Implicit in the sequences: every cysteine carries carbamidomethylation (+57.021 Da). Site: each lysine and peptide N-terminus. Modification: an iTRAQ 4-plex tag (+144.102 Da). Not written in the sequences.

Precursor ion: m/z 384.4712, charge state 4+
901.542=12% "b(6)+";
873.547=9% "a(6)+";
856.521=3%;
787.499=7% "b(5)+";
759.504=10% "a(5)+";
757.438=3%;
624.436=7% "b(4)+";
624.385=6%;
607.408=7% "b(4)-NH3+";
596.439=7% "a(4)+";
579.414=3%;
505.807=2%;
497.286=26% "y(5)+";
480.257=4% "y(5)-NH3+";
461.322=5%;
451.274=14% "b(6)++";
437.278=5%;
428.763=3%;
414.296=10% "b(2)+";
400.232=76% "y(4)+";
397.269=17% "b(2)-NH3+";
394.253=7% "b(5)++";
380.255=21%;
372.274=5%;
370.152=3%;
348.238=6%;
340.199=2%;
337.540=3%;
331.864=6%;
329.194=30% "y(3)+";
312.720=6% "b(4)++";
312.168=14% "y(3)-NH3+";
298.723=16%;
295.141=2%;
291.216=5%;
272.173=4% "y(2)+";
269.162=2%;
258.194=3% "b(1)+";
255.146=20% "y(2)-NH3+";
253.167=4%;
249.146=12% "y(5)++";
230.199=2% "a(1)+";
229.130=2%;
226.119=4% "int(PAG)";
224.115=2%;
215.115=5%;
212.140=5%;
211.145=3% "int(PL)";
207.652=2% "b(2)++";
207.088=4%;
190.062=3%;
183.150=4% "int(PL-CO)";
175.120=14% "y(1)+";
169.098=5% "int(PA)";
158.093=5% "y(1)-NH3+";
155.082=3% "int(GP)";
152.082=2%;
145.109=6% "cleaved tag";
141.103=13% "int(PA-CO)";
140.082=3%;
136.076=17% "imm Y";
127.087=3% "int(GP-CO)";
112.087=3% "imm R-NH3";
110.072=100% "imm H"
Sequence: LRPLYNHPAGPR
Confidence: 0.99
Theoretical neutral mass: 1533.8650 Da; Intensity explained: 79%; Bonds covered: 10 of 11; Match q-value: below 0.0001; Species: Mus musculus; Measured neutral mass: 1533.856 Da; Order not fixed by the main ion series: P3-L4

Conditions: Origin (species): Mus musculus. Sample conditions: material: sperm; itraq mix: Cmtm4 knockout and wild type. Proteolytic enzyme: trypsin. MS used: Q Exactive.